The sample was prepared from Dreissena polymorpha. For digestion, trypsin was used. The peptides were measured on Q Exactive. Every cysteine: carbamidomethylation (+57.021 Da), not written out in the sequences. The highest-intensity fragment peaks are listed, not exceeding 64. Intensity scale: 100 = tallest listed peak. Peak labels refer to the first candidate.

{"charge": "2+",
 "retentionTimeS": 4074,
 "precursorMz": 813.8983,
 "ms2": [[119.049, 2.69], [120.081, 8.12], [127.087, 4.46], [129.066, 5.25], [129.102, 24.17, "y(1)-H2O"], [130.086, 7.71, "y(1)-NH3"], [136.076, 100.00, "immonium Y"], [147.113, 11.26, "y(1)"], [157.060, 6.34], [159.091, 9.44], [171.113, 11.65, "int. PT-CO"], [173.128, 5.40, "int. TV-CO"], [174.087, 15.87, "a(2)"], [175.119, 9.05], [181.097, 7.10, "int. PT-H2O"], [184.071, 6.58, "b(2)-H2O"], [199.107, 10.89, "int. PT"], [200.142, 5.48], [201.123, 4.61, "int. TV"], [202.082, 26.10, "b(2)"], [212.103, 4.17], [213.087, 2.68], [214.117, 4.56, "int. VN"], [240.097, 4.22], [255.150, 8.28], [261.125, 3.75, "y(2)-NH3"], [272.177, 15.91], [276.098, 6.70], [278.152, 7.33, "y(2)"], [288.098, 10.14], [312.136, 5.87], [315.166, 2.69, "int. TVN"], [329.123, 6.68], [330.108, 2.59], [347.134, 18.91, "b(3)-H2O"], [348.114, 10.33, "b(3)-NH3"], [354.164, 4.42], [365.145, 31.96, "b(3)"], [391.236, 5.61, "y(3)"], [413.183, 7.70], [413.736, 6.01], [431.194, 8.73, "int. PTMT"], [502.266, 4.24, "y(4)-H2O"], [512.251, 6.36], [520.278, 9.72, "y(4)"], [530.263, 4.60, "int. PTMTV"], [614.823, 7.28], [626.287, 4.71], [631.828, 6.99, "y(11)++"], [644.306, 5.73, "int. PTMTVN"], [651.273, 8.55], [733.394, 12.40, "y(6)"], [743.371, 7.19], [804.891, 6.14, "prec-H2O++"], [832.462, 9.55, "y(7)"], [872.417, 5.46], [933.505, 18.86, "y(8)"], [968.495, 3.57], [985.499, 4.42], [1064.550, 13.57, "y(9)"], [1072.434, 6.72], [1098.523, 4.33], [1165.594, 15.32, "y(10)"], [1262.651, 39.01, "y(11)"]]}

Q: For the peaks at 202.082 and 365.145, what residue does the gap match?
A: Gap of 163.063 observed, consistent with residue mass 163.063 for tyrosine (Y).

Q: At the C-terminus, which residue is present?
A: K, that is, lysine.

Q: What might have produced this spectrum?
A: NSYPTMTVNVELMK, 99%

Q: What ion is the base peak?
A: m/z 136.076, ion immonium Y, the immonium ion of tyrosine.

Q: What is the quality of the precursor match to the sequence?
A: Calc. m/z 813.8969, error +1.7 ppm.

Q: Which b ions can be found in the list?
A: b2 and b3.

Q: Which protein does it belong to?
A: Glucosylceramidase (DPMN_085471, A0A9D4BLY6), residues 234 to 247.